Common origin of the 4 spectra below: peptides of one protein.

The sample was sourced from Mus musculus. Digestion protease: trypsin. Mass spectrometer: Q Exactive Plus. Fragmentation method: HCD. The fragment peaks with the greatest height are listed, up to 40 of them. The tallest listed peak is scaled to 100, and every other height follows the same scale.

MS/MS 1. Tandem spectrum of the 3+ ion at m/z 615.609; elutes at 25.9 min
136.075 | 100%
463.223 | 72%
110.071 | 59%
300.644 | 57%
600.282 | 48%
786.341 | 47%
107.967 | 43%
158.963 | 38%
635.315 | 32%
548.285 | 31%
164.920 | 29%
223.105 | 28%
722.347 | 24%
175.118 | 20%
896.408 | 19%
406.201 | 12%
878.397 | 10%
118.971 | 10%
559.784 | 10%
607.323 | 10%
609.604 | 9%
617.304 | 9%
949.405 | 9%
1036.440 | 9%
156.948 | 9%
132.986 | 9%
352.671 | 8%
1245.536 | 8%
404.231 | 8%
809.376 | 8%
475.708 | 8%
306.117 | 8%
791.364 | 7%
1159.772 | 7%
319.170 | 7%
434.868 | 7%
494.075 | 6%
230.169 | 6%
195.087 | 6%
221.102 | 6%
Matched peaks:
175.118	y1
319.170	y3
406.201	y4
463.223	y5
600.282	y6
300.644	y6^2+
786.341	y8
949.405	y9
1036.440	y10
404.231	b2
548.285	b4
635.315	b5
722.347	b6
809.376	b7
896.408	b8
1245.536	b11
617.304	b5-H2O
791.364	b7-H2O
878.397	b8-H2O
607.323	a5
609.604	precursor-H2O^3+
195.087	internal HG
110.071	immonium H
136.075	immonium Y
230.169	whole tag
ID: (+229.16)-SSSGSSSSYGQ(+0.98)HGSGSR
Assignment confidence: 0.98

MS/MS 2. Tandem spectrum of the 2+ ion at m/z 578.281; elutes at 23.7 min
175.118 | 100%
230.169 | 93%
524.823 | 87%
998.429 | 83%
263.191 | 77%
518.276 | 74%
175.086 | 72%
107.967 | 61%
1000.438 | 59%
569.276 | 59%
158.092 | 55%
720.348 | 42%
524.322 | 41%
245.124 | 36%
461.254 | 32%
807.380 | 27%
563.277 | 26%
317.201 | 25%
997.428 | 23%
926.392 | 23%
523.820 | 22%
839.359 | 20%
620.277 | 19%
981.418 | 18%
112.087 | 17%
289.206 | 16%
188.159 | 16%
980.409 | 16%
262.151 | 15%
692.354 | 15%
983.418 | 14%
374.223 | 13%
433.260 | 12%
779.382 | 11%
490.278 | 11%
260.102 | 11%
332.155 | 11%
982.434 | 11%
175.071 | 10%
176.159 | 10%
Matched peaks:
175.118	y1
262.151	y2
839.359	y8
317.201	b1
374.223	b2
461.254	b3
518.276	b4
720.348	b5
807.380	b6
158.092	y1-NH3
245.124	y2-NH3
332.155	y3-NH3
620.277	y5-H2O
289.206	a1
433.260	a3
490.278	a4
692.354	a5
779.382	a6
569.276	precursor-H2O^2+
175.071	internal SS
260.102	internal GW(+15.99)
112.087	immonium R-NH3
230.169	whole tag
ID: (+229.16)-SGSGW(+15.99)SSSR
Assignment confidence: 0.90

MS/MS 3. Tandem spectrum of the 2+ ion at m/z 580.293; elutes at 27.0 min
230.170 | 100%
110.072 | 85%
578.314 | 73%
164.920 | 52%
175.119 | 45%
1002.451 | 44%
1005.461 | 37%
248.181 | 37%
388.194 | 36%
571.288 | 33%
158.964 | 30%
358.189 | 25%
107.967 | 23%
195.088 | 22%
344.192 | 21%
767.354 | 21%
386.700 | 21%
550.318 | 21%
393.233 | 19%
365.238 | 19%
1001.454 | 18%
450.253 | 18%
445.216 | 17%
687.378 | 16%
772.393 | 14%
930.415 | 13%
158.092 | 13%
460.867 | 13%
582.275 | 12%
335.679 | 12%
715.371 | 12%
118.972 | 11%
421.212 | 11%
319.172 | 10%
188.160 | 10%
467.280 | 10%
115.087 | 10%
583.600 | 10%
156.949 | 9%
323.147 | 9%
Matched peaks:
175.119	y1
319.172	y3
388.194	y4
445.216	y5
582.275	y6
767.354	y8
393.233	b1
450.253	b2
578.314	b3
715.371	b4
358.189	b4^2+
772.393	b5
386.700	b5^2+
421.212	b6^2+
158.092	y1-NH3
365.238	a1
550.318	a3
687.378	a4
571.288	precursor-H2O^2+
195.088	internal HG
323.147	internal GQH
110.072	immonium H
230.170	whole tag
ID: (+229.16)-YGQHGS(-18.01)GSR
Assignment confidence: 0.90

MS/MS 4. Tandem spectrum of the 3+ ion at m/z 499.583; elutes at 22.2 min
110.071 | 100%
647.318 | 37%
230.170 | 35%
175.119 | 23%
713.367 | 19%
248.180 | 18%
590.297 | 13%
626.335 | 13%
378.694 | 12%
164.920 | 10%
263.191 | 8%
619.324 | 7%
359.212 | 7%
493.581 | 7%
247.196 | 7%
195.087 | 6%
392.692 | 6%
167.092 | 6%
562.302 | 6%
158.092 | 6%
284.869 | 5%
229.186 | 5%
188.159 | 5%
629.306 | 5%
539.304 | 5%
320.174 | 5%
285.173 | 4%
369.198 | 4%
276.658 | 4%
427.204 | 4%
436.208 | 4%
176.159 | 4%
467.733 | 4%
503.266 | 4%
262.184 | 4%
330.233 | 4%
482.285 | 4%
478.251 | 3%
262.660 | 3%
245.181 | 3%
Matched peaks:
175.119	y1
369.198	y3
482.285	y4
539.304	y5
626.335	y6
713.367	y7
359.212	b1
503.266	b3
590.297	b4
647.318	b5
392.692	b6^2+
436.208	b7^2+
158.092	y1-NH3
629.306	b5-H2O
427.204	b7-H2O^2+
562.302	a4
619.324	a5
493.581	precursor-H2O^3+
167.092	internal GH-CO
195.087	internal GH
110.071	immonium H
230.170	whole tag
ID: (+229.16)-ESGSGHSSGLGHR
Assignment confidence: 0.99

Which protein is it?
Hornerin (HRNR, Q86YZ3, Homo sapiens).